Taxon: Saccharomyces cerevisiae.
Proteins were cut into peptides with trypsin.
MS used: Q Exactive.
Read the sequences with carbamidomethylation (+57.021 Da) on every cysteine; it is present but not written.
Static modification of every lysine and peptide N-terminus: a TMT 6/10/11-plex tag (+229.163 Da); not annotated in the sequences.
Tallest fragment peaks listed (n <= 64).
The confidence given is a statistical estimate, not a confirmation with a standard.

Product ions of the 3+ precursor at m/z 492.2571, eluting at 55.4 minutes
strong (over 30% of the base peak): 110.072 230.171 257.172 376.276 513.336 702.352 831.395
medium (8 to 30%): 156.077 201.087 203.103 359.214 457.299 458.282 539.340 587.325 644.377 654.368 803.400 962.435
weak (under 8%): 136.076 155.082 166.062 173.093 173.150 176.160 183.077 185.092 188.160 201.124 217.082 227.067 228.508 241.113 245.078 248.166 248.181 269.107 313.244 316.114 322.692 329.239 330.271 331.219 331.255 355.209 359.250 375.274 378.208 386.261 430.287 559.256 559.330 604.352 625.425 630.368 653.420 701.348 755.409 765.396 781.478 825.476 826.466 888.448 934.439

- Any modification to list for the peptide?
  No modifications to list.

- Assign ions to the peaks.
  376.276 y1 +K | 513.336 y2 +H | 257.172 y2++ | 644.377 y3 +M | 322.692 y3++ | 888.448 y5 +DE | 359.214 b1 +E | 458.282 b2 +V | 587.325 b3 +E | 702.352 b4 +D | 831.395 b5 +E | 962.435 b6 +M | 359.250 y1-NH3 | 755.409 y4-H2O | 378.208 y4-H2O++ | 331.219 a1 | 430.287 a2 | 559.330 a3 | 803.400 a5 | 934.439 a6 | 217.082 int. ED-CO | 227.067 int. ED-H2O | 241.113 int. MH-CO | 245.078 int. ED | 269.107 int. MH | 110.072 imm H | 230.171 tag ion

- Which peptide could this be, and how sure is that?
  EVEDEMHK [high]

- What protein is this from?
  Tubulin beta chain (TUB2, P02557), residues 325 to 332.

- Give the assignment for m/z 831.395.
  It is b5 at m/z 831.395: the first 5 residues (EVEDE), charge 1+.

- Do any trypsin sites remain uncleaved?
  No, none.

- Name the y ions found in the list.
  y1, y2, y3 and y5.